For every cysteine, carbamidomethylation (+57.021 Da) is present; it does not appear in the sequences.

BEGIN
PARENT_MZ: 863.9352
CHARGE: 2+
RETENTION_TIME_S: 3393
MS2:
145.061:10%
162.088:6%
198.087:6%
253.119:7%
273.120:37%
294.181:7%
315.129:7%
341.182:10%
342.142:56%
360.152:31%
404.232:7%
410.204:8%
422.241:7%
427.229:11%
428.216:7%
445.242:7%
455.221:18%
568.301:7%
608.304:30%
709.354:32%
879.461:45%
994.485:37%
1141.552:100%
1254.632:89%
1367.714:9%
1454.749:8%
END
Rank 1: SGQSILFDGLTGEQFK
Estimated probability: 99%
Modifications: none
Formula: C77H119N19O26
Calculated mass: 1725.8574 Da
Precursor mass error: -0.9 ppm
Matched intensity: 88%
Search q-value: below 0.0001
Protein's organism: Caulobacter vibrioides
Residues whose order the peaks leave open: S1-G2, G9-L10, G12-E13, F15-K16
Peaks accounted for: y10 at 1141.552 | y11 at 1254.632 | b4-H2O at 342.142 | y8 at 879.461 | b3 at 273.120 | y9 at 994.485 | y6 at 709.354 | b4 at 360.152 | y5 at 608.304 | b5-H2O at 455.221 | b2 at 145.061 | y12 at 1367.714 | y13 at 1454.749 | y3-H2O at 404.232 | int GEQ at 315.129 | y3 at 422.241 | y2 at 294.181

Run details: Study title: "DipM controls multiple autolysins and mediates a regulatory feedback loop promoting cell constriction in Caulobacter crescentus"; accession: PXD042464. The sample was prepared from Caulobacter vibrioides. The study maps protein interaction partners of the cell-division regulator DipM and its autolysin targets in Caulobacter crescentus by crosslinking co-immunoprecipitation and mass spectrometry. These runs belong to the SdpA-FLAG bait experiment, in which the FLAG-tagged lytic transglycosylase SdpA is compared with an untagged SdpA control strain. Recorded for this sample: strain: NA1000 derivative; material: cells; extract: anti-FLAG co-immunoprecipitation after formaldehyde crosslinking. Proteins were cut into peptides with trypsin. Setup: Q Exactive Plus, HCD.